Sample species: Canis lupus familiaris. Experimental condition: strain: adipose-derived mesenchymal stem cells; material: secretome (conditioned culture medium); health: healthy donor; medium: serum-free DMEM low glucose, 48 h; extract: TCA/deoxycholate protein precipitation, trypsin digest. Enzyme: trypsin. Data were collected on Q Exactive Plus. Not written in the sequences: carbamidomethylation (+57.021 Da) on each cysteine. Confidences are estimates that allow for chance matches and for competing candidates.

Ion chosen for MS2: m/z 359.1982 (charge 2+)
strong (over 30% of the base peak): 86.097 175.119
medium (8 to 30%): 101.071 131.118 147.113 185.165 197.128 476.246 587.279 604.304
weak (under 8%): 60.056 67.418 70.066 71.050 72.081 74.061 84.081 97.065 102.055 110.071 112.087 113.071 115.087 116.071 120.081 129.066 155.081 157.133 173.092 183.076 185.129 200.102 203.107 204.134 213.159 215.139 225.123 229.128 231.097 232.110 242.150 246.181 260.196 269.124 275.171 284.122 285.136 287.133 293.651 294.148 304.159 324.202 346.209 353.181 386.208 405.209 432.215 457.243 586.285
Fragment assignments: y1 +K = 147.113 | y2 +G = 204.134 | y4 +NS = 405.209 | y4 2+ = 203.107 | y5 +A = 476.246 | b2 +QL = 242.150 | b2-NH3 = 225.123 | a1 = 101.071 | LA-CO internal = 157.133 | LA internal = 185.129 | immonium K-NH3 = 84.081 | immonium L/I = 86.097
Match: QLANSGK (more likely than not)